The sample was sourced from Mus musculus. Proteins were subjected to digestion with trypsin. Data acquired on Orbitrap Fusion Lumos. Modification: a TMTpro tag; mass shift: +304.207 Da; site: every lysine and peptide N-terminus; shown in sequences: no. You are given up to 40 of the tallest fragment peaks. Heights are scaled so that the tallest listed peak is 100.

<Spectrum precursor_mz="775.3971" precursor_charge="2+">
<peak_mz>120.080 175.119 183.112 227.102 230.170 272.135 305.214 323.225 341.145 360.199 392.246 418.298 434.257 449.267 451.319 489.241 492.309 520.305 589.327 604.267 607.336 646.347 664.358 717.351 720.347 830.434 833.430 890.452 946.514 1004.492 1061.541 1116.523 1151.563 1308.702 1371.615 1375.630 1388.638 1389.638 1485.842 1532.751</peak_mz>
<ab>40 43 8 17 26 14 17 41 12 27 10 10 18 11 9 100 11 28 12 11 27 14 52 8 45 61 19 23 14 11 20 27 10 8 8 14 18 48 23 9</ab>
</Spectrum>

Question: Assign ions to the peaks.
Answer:
y1: 175.12
y3: 360.20
y4: 489.24
y5: 604.27
y6: 717.35
y7: 830.43
y10: 1116.52
b1: 434.26
b4: 720.35
b5: 833.43
b6: 946.51
b7: 1061.54
y2-17: 272.14
cleaved tag: 305.21

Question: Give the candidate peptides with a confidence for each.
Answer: EGNDILDEANR - strong

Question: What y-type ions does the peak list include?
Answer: y1, y3, y4, y5, y6, y7 and y10.